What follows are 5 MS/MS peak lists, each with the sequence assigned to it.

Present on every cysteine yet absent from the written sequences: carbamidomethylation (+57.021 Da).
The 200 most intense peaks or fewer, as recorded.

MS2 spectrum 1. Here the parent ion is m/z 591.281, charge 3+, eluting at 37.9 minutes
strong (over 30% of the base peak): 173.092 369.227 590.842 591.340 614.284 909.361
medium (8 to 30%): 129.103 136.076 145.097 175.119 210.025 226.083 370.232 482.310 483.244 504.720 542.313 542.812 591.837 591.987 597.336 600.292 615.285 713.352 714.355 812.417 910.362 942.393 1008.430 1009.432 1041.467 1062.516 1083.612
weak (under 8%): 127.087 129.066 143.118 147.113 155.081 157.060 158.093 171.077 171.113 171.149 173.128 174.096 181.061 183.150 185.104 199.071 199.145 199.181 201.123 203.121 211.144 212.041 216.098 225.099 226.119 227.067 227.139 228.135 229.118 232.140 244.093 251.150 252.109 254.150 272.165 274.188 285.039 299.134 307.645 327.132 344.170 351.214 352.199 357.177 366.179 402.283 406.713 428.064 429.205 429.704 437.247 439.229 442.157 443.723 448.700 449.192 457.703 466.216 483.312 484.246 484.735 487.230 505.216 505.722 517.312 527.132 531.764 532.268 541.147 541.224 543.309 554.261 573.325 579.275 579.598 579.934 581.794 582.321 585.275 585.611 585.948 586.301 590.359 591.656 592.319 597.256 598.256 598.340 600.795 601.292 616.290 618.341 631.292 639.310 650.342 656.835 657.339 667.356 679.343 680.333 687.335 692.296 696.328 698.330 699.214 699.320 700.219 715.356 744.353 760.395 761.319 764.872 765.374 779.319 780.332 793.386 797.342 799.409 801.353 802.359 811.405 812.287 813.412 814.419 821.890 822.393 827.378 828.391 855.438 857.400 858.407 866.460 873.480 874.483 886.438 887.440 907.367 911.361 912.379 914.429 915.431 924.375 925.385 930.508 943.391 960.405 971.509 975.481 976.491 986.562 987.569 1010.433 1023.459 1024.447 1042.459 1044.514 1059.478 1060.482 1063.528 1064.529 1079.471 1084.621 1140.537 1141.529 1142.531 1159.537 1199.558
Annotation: 175.12 y1 +R, 232.14 y2 +G, 185.10 y3++ +H, 483.24 y4 +N, 614.28 y5 +M, 307.65 y5++, 713.35 y6 +V, 357.18 y6++, 812.42 y7 +V, 406.71 y7++, 975.48 y8 +Y, 1062.52 y9 +S, 531.76 y9++, 600.29 y10++ +H, 656.84 y11++ +L, 764.87 y13++ +TD, 821.89 y14++ +N, 244.09 b2 +EN, 797.34 b7, 960.41 b8 +Y, 1059.48 b9 +V, 158.09 y1-NH3, 466.22 y4-NH3, 597.26 y5-NH3, 299.13 y5-NH3++, 696.33 y6-NH3, 1044.51 y9-H2O, 226.08 b2-H2O, 227.07 b2-NH3, 327.13 b3-H2O, 442.16 b4-H2O, 692.30 b6-H2O, 942.39 b8-H2O, 1041.47 b9-H2O, 1140.54 b10-H2O, 216.10 a2, 585.28 parent-H2O+++, 366.18 DLH internal, 487.23 HSYV internal, 136.08 imm(Y), 484.25 y4 13C, 532.27 y9++ 13C, 585.61 parent-H2O+++ 13C, 585.95 parent-H2O+++ 13C2, 598.26 y5-NH3 13C, 600.80 y10++ 13C, 601.29 y10++ 13C2, 615.29 y5 13C, 616.29 y5 13C2, 657.34 y11++ 13C, 714.36 y6 13C, 715.36 y6 13C2, 765.37 y13++ 13C, 822.39 y14++ 13C, 943.39 b8-H2O 13C, 976.49 y8 13C, 1060.48 b9 13C, 1063.53 y9 13C, 1064.53 y9 13C2
Sequence: ENTDLHSYVVMNHGR
ID confidence: probable, 90%
Theoretical neutral mass: 1770.8108 Da
Measured neutral mass: 1770.821 Da

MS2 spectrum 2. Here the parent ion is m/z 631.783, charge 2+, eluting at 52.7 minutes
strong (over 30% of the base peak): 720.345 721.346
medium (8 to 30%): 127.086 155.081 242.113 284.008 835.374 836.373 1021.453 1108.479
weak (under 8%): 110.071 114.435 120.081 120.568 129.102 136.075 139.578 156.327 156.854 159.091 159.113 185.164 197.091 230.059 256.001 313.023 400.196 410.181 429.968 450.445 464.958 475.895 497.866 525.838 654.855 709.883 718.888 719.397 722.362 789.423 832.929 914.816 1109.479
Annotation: 720.35 y5, 835.37 y6 +D, 1021.45 y7 +W, 1108.48 y8 +S, 155.08 b2 +GP, 242.11 b3 +S, 410.18 b4-H2O, 127.09 a2, 120.08 imm(F), 159.09 imm(W), 721.35 y5 13C, 836.37 y6 13C, 1109.48 y8 13C
Sequence: GPSWDPFRDW
ID confidence: probable, 90%
Theoretical neutral mass: 1261.5516 Da
Measured neutral mass: 1261.551 Da

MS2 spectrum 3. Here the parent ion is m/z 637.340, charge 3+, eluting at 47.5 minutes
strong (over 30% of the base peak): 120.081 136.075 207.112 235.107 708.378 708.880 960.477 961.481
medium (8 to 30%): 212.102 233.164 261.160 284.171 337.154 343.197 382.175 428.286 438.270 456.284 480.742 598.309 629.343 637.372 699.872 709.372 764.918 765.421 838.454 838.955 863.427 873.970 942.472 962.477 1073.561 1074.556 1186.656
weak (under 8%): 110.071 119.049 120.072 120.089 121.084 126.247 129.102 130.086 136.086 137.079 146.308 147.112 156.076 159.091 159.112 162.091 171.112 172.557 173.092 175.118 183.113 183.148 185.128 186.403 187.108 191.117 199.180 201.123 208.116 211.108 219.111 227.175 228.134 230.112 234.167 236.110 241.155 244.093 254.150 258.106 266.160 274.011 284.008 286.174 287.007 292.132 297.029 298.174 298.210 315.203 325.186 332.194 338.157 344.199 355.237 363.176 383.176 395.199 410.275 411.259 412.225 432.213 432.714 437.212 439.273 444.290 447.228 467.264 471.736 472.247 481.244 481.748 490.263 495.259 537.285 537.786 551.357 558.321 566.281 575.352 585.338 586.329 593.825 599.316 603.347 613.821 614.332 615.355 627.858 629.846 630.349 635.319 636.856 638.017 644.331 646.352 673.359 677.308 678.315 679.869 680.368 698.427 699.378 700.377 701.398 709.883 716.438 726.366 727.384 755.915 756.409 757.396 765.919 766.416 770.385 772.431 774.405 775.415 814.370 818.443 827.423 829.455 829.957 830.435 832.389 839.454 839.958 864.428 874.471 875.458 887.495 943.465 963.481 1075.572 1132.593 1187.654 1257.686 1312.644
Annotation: 147.11 y1 +K, 284.17 y2 +H, 412.23 y3 +Q, 598.31 y4 +W, 726.37 y5 +Q, 863.43 y6 +H, 432.21 y6++, 960.48 y7 +P, 480.74 y7++, 1073.56 y8 +L, 537.29 y8++, 1186.66 y9 +L, 593.83 y9++, 1257.69 y10 +A, 629.34 y10++, 679.87 y11++ +T, 708.38 y12++ +G, 764.92 y13++ +L, 838.45 y14++ +F, 873.97 y15++ +A, 235.11 b2 +YA, 382.18 b3 +F, 495.26 b4 +L, 129.10 y1-H2O, 130.09 y1-NH3, 266.16 y2-H2O, 395.20 y3-NH3, 699.38 y12-H2O++, 699.87 y12-NH3++, 755.92 y13-H2O++, 829.46 y14-H2O++, 635.32 b6-H2O, 207.11 a2, 467.26 a4, 171.11 LG internal, 173.09 TA internal, 185.13 AL internal, 191.12 AF-CO internal, 199.18 LL-CO internal, 212.10 GTA-H2O internal, 219.11 AF internal, 227.18 LL internal, 230.11 GTA internal, 233.16 FL-CO internal, 261.16 FL internal, 286.17 TAL internal, 298.21 ALL internal, 332.19 AFL internal, 343.20 LGTA internal, 363.18 PHQ internal, 814.37 PHQWQH internal, 110.07 imm(H), 120.08 imm(F), 136.08 imm(Y), 159.09 imm(W), 121.08 imm(F) 13C, 137.08 imm(Y) 13C, 208.12 a2 13C, 234.17 FL-CO internal 13C, 236.11 b2 13C, 344.20 LGTA internal 13C, 383.18 b3 13C, 432.71 y6++ 13C, 481.24 y7++ 13C, 481.75 y7++ 13C2, 537.79 y8++ 13C, 599.32 y4 13C, 629.85 y10++ 13C, 630.35 y10++ 13C2, 680.37 y11++ 13C, 700.38 y12-NH3++ 13C, 708.88 y12++ 13C, 765.42 y13++ 13C, 765.92 y13++ 13C2, 766.42 y13++ 13C3, 829.96 y14-H2O++ 13C, 838.96 y14++ 13C, 839.45 y14++ 13C2, 839.96 y14++ 13C3, 864.43 y6 13C, 874.47 y15++ 13C, 961.48 y7 13C, 962.48 y7 13C2, 963.48 y7 13C3, 1074.56 y8 13C, 1187.65 y9 13C
Sequence: YAFLGTALLPHQWQHK
ID confidence: confident, 99%
Theoretical neutral mass: 1908.9999 Da
Measured neutral mass: 1908.998 Da

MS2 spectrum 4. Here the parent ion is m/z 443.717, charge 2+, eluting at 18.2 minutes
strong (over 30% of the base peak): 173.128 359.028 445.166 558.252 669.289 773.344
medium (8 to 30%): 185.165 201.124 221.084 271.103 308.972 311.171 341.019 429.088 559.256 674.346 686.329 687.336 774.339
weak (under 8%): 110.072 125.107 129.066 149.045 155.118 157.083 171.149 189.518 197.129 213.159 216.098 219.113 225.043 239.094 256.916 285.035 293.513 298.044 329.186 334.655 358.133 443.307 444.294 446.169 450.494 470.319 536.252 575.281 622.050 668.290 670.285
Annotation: 271.10 y2 +HD, 358.13 y3 +S, 558.25 y5 +LS, 773.34 y7 +SQ, 201.12 b2 +LS, 329.19 b3 +Q, 669.29 y6-NH3, 334.66 y6-H2O++, 311.17 b3-H2O, 173.13 a2, 110.07 imm(H), 559.26 y5 13C
Sequence: LSQLSSHD
ID confidence: confident, 98%
Theoretical neutral mass: 885.4192 Da
Measured neutral mass: 885.419 Da

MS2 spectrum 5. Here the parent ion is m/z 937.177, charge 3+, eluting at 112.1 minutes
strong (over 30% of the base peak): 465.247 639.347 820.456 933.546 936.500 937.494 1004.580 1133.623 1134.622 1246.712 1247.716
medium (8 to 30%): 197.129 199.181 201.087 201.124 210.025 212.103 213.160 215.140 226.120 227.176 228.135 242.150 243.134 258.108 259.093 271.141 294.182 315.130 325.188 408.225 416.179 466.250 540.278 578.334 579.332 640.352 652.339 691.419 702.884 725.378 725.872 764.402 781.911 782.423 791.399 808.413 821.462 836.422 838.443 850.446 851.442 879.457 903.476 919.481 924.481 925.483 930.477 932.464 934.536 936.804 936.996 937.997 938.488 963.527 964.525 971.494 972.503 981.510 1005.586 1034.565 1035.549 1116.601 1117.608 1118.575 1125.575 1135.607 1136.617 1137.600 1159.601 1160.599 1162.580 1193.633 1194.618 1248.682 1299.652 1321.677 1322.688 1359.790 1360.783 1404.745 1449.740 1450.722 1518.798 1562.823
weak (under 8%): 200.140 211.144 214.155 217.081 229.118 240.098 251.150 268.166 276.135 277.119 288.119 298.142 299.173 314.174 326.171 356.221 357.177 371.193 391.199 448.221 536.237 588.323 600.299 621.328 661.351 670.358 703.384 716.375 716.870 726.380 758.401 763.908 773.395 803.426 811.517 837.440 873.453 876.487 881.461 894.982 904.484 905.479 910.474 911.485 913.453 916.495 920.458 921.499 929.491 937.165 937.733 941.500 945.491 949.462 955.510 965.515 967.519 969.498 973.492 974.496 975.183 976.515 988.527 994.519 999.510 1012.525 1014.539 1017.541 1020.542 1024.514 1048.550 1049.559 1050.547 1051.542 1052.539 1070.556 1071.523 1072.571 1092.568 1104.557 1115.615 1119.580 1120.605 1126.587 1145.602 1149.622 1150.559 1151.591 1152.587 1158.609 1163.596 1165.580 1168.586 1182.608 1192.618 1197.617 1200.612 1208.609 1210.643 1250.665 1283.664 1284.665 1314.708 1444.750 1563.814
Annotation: 294.18 y2 +FK, 408.23 y3 +N, 465.25 y4 +G, 578.33 y5 +L, 691.42 y6 +L, 820.46 y7 +E, 933.55 y8 +L, 1004.58 y9 +A, 1133.62 y10 +E, 1246.71 y11 +L, 1359.79 y12 +L, 540.28 b5, 639.35 b6 +V, 850.45 b8 +PN, 963.53 b9 +I, 1034.57 b10 +A, 1135.61 b11 +T, 1321.68 b13 +GE, 661.35 b13++, 1449.74 b14 +Q, 725.38 b14++, 1562.82 b15 +L, 781.91 b15++, 391.20 y3-NH3, 448.22 y4-NH3, 803.43 y7-NH3, 1115.62 y10-H2O, 1116.60 y10-NH3, 621.33 b6-H2O, 1017.54 b10-NH3, 1117.61 b11-H2O, 1118.58 b11-NH3, 652.34 b13-H2O++, 716.38 b14-H2O++, 773.40 b15-NH3++, 929.49 b18-H2O++, 1050.55 b20-H2O++, 197.13 VP internal, 199.18 LL-CO internal, 200.14 NI-CO internal, 201.09 EA internal, 212.10 PN internal, 214.16 QL-CO internal, 215.14 TI internal, 227.18 LL internal, 228.14 NI internal, 240.10 EQ-H2O internal, 242.15 QL internal, 243.13 LE internal, 251.15 IH internal, 258.11 EQ internal, 288.12 TGE internal, 299.17 NIA internal, 314.17 LEA internal, 315.13 GEQ internal, 325.19 PNI internal, 356.22 LLE internal, 371.19 EQL internal, 416.18 TGEQ internal, 466.25 y4 13C, 579.33 y5 13C, 640.35 b6 13C, 821.46 y7 13C, 851.44 b8 13C, 964.53 b9 13C, 1005.59 y9 13C, 1119.58 b11-NH3 13C, 1134.62 y10 13C, 1136.62 b11 13C, 1247.72 y11 13C, 1322.69 b13 13C, 1360.78 y12 13C, 1563.81 b15 13C
Sequence: STTIHVPNIATGEQLLEALELLGNFK with an M+1 precursor
ID confidence: probable, 90%
Theoretical neutral mass: 2807.5069 Da
Measured neutral mass: 2808.509 Da (M+1 peak)

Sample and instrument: Sample source (organism): Homo sapiens. Spectra were acquired by HCD fragmentation.